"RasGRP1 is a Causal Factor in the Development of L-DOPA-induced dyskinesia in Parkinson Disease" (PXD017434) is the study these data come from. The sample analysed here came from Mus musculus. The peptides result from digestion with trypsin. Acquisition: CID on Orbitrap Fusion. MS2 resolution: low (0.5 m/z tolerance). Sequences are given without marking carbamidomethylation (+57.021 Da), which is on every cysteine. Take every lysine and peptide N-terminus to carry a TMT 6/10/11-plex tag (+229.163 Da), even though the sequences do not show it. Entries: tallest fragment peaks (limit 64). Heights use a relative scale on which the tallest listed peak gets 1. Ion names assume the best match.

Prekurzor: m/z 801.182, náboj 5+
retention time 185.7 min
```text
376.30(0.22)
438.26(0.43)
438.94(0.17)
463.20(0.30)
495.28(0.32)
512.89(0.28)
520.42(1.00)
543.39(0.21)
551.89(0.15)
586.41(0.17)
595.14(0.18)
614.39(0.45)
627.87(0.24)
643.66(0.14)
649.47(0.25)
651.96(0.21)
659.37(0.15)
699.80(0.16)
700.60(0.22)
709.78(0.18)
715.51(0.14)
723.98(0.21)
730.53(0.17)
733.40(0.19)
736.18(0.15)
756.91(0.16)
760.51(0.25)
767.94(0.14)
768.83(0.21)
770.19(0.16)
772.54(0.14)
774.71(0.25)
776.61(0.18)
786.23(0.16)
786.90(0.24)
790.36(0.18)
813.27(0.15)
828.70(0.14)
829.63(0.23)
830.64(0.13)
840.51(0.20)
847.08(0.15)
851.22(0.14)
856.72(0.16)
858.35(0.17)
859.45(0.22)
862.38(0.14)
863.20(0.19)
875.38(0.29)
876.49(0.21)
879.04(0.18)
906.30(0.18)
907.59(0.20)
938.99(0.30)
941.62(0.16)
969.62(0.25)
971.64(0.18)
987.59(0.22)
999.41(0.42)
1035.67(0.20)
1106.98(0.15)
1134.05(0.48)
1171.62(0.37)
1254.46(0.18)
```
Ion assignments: 376.30 y1, 438.26 y6++, 463.20 y2, 495.28 y7++, 520.42 y3, 543.39 b3, 614.39 b4, 649.47 y4, 840.51 b6, 875.38 y6, 876.49 y6 iso1, 941.62 b7, 1134.05 b18-H2O++, 1171.62 b9
Shortlist:
#1 AELAPETTET(+79.97)PVET(+79.97)PETVQATDLSLNPEEGSK (about even, 40%)
#2 AELAPETT(+79.97)ETPVET(+79.97)PETVQATDLSLNPEEGSK (less likely, 10%)
#3 AELAPETTET(+79.97)PVETPET(+79.97)VQATDLSLNPEEGSK (less likely, 10%)
Localization is not certain.